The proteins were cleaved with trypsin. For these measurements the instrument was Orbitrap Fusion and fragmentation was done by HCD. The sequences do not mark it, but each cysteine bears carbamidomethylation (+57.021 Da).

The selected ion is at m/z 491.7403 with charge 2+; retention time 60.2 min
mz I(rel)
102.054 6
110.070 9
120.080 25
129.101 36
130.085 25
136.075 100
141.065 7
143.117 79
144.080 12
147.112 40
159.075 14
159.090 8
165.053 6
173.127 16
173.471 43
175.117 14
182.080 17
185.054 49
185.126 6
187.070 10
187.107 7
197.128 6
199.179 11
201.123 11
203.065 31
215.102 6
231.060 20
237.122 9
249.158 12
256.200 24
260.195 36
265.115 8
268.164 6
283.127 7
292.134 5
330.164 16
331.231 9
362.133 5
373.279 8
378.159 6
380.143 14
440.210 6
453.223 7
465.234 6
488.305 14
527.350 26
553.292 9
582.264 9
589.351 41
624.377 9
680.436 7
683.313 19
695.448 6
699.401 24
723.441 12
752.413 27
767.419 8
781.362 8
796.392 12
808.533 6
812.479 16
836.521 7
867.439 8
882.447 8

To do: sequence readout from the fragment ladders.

From precursor m/z 491.7403 and charge 2+, the neutral mass comes to 981.466 Da.

The y-ion series, read from the C-terminus, with a start of 19.018 (water plus a proton):
y1 147.112: +128.094 = K
y2 260.195: +113.083 = L/I
y3 373.279: +113.084 = L/I
y4 488.305: +115.026 = D
y5 589.351: +101.046 = T
y6 752.413: +163.062 = Y
y7 867.439: +115.026 = D
Spacing between the final y ion and MH+: 115.03 = D

This spectrum was matched to DDYTDIIK, which has a computed mass of 981.465 Da. Note that the steps do not separate L from I.

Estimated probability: 99%
Peak assignments:
y1-H2O 129.10
y1-NH3 130.09
immonium Y 136.08
y1 147.11
a2 203.07
b2 231.06
y2 260.20
internal TDI 330.16
internal DYT-H2O 362.13
y3 373.28
internal DYT 380.14
y4 488.31
y5 589.35
y6 752.41
y7 867.44